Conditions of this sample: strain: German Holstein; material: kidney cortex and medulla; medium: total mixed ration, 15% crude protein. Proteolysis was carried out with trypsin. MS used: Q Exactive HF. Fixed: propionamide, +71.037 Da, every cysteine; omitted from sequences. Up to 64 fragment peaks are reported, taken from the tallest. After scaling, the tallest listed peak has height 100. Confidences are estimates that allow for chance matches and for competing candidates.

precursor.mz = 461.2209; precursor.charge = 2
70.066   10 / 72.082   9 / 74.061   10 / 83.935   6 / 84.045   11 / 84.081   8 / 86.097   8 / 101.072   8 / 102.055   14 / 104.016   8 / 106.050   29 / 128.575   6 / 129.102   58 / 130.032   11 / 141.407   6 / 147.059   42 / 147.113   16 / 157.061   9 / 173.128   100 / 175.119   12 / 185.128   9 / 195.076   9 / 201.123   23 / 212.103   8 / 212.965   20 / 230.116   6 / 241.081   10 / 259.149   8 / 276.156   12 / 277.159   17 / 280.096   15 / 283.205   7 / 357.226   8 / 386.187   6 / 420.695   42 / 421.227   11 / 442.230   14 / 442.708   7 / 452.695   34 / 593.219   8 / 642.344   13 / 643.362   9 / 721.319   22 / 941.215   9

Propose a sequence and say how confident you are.
1. TVKPSECS (probable)

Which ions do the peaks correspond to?
imm P (70.066), imm V (72.082), a1 (74.061), imm E-H2O (84.045), imm K-NH3 (84.081), imm E (102.055), y1 (106.050), a2 (173.128), b2 (201.123), y2 (280.096), int KPSE (442.230), y5 (593.219), b6 (642.344), y6 (721.319)

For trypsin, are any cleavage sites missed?
The peptide contains none.